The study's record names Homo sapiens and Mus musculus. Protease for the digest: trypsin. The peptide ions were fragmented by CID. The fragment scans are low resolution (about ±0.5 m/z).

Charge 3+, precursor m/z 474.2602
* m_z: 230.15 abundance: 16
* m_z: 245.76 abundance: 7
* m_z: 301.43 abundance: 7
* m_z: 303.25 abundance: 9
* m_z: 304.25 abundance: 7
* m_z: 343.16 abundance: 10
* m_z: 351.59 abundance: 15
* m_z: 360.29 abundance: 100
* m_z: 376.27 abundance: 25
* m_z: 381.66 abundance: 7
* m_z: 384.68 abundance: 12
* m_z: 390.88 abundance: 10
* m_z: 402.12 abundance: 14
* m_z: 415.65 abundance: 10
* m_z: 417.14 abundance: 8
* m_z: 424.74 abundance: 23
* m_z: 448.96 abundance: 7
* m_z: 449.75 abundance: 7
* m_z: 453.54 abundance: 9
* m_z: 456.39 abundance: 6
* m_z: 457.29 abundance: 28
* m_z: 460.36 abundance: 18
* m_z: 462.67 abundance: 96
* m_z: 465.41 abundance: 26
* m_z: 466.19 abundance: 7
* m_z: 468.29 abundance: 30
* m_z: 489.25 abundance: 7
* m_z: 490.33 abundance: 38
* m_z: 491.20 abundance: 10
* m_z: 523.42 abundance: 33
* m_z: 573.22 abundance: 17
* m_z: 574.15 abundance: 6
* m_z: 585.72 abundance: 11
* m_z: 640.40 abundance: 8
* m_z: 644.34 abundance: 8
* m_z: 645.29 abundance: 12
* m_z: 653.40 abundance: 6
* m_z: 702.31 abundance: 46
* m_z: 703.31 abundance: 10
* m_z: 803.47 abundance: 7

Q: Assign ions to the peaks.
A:
m/z 245.76: y2++
m/z 351.59: b6++
m/z 360.29: y4++
m/z 376.27: y1
m/z 402.12: b7++
m/z 424.74: y5++
m/z 457.29: b8-H2O++
m/z 460.36: b4
m/z 468.29: prec-H2O+++
m/z 490.33: y2
m/z 491.20: y2 13C
m/z 523.42: b9++
m/z 573.22: b5
m/z 574.15: b5 13C
m/z 645.29: y9++
m/z 702.31: b6
m/z 703.31: b6 13C
m/z 803.47: b7

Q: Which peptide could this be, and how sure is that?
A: MTVQLETQNK(tmt)
Posterior probability: 0.99